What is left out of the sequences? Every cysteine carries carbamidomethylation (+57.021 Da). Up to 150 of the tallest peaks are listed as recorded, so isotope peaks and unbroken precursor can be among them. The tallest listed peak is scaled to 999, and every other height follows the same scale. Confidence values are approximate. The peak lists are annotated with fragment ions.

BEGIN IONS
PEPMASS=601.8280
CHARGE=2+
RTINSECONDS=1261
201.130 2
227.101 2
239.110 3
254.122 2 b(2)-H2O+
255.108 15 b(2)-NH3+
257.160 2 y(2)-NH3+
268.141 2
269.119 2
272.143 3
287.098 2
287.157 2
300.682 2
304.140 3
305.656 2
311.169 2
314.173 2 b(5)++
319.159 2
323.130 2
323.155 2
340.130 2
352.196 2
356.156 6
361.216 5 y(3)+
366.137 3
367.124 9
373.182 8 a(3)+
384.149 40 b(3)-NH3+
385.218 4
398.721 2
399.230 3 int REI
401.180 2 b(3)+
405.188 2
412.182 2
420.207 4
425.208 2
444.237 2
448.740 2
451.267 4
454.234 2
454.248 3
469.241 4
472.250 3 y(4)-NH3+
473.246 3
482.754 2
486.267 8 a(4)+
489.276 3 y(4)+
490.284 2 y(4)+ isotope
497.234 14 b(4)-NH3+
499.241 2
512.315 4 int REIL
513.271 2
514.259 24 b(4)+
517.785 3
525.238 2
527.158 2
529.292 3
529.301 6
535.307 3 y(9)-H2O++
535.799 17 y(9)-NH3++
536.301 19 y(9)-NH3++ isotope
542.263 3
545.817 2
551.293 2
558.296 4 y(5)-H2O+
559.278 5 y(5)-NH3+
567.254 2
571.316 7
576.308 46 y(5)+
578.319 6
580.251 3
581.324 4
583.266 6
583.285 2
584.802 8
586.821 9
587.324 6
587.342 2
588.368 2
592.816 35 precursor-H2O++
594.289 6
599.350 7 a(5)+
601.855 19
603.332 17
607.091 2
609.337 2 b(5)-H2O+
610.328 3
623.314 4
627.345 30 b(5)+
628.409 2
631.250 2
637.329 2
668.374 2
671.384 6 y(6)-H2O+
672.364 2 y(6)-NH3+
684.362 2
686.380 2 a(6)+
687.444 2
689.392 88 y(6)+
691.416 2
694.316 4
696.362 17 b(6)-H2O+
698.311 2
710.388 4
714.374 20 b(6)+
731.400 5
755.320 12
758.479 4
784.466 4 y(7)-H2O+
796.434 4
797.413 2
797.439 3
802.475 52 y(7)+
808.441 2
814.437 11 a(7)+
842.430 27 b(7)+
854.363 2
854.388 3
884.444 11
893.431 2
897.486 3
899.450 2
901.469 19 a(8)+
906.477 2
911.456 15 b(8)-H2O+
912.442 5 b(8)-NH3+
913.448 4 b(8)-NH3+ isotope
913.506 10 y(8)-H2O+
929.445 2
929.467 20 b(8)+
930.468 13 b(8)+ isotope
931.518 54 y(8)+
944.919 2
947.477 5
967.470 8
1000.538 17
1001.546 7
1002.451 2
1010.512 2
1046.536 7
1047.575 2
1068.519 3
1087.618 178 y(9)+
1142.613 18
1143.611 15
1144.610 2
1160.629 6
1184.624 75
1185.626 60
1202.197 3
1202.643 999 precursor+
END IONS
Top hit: DREILSQSVR (confidence 0.99)
Share of listed intensity explained: 77%
Residues whose order the peaks leave open: V9-R10

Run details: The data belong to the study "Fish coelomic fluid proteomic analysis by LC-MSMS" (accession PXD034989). Digestion protease: trypsin. Mass spectrometer used: timsTOF Pro.